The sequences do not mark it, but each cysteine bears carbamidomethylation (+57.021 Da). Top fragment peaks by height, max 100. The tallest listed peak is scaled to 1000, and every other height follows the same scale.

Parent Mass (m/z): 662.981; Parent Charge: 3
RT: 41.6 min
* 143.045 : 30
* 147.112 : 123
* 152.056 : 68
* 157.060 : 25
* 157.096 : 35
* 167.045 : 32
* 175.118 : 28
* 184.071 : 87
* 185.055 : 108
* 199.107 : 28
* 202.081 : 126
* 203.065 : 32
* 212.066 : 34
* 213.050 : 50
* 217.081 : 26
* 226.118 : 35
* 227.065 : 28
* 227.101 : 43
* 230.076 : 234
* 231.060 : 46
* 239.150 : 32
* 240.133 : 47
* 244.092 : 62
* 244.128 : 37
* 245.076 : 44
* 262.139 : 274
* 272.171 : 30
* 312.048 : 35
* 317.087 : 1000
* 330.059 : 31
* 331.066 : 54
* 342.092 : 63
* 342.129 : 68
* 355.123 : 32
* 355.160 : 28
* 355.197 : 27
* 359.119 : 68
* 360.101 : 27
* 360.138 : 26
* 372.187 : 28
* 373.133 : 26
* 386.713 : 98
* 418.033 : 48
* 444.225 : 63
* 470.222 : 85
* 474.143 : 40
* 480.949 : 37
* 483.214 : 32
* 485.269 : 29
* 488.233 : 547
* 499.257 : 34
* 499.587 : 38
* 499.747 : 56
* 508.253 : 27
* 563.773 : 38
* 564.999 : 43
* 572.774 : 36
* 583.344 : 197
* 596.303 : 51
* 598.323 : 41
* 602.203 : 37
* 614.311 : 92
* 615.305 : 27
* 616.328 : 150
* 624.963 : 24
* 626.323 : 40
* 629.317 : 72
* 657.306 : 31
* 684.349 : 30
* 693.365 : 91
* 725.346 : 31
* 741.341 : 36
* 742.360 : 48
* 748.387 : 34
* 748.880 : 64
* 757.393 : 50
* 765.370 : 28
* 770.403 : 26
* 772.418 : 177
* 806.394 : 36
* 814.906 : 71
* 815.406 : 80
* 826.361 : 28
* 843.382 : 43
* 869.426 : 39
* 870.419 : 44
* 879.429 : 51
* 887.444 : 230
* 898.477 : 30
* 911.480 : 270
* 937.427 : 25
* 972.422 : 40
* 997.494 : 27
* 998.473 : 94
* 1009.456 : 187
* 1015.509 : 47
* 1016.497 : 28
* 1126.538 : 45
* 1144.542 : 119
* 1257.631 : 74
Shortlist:
* NDEDQKIEQDGVKPEDK, confident
Molecular formula: C81H131N23O35
Calculated mass: 1985.9178 Da
Share of listed intensity explained: 58%
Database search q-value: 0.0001
Source protein: Neuromodulin (Gap43, P07936)
Organism: Rattus norvegicus
Precursor neutral mass: 1985.921 Da
Peak annotations: y1+ = 147.112, int(GV) = 157.096, int(PE-CO) = 199.107, a2+ = 202.081, b2-H2O+ = 212.066, b2-NH3+ = 213.050, int(DE-CO) = 217.081, int(DE-H2O) = 227.065, int(PE) = 227.101, b2+ = 230.076, int(DQ) = 244.092, y2-H2O+ = 244.128, int(DE) = 245.076, y2+ = 262.139, b3-NH3+ = 342.092, int(PED) = 342.129, int(EDQ-H2O) = 355.123, int(KPE) = 355.197, b3+ = 359.119, int(DED) = 360.101, int(DQK) = 372.187, int(EDQ) = 373.133, y7++ = 386.713, y8++ = 444.225, y4-H2O+ = 470.222, b4+ = 474.143, int(DQKI) = 485.269, y4+ = 488.233, y9++ = 508.253, y10-H2O++ = 563.773, y10++ = 572.774, y5-H2O+ = 598.323, b5+ = 602.203, y5+ = 616.328, y16+++ = 624.963, y11++ = 629.317, precursor-NH3+++ = 657.306, y12++ = 693.365, b13-H2O++ = 741.341, y13-H2O++ = 748.387, y13-NH3++ = 748.880, y13++ = 757.393, y7+ = 772.418, y14-NH3++ = 806.394, y14++ = 814.906, y14++ M+1 = 815.406, b7-NH3+ = 826.361, b7+ = 843.382, y8-H2O+ = 869.426, y8-NH3+ = 870.419, y15++ = 879.429, y8+ = 887.444, b8+ = 972.422, y9-H2O+ = 997.494, y9-NH3+ = 998.473, y9+ = 1015.509, y10-H2O+ = 1126.538, y10+ = 1144.542, y11+ = 1257.631

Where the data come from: The study's record names Macaca mulatta and Rattus norvegicus. Proteins were subjected to digestion with trypsin. Spectrometer: Q Exactive.